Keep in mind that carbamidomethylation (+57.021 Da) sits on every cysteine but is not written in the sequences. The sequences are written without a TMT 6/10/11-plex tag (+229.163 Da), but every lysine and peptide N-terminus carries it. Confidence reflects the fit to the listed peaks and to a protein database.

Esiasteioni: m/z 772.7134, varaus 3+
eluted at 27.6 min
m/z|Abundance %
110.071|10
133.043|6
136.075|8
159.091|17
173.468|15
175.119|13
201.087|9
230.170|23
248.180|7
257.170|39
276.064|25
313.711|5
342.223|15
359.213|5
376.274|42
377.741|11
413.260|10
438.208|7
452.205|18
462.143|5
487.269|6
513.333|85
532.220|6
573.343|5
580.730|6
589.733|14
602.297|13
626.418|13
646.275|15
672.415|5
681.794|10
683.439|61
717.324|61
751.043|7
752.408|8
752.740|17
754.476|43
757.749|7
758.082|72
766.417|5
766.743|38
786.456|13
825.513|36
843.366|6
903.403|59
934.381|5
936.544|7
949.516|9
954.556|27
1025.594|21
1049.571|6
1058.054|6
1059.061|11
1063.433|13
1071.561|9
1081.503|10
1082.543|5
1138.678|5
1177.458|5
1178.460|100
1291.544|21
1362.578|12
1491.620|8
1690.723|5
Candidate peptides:
- EQDDWCDLAEAAGIHK (near certain)
Mods: only the fixed ones | Chemical formula: C94[13C]8H156N24[15N]2O33S | Calculated mass: 2315.1258 Da | Mass error: -3.2 ppm | Intensity explained: 69% | Cleavages seen: 15 of 15 | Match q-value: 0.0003 | Protein match: Amidohydrolase-related domain-containing protein (CTHT_0019320, G0S318) | Residues: 335-350 | Organism: Chaetomium thermophilum | Order not fixed by the main ion series: none
Ions assigned:
- y1, 376.274
- y2, 513.333
- y2^2, 257.170
- y3, 626.418
- y3^2, 313.711
- y4, 683.439
- y4^2, 342.223
- y5, 754.476
- y5^2, 377.741
- y6, 825.513
- y6^2, 413.260
- y7, 954.556
- y8, 1025.594
- y9, 1138.678
- b1, 359.213
- b2, 487.269
- b3, 602.297
- b4, 717.324
- b5, 903.403
- b6, 1063.433
- b7, 1178.460
- b8, 1291.544
- b9, 1362.578
- b10, 1491.620
- b13, 1690.723
- y7-H2O, 936.544
- int. AE, 201.087
- int. CD, 276.064
- int. DWC, 462.143
- imm H, 110.071
- imm C(cam), 133.043
- imm W, 159.091
- whole tag, 230.170

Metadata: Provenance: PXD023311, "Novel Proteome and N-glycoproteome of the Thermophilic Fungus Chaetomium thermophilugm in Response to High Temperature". Sample from Thermochaetoides thermophila. Experimental condition: strain: CGMCC 3.17990; material: mycelium; medium: CCM medium; time: 3 days growth; temperature: 30, 50 and 55 °C mixed in one TMT set; fraction: 7. Enzyme: trypsin. Spectra were acquired by HCD fragmentation; the instrument was Q Exactive Plus.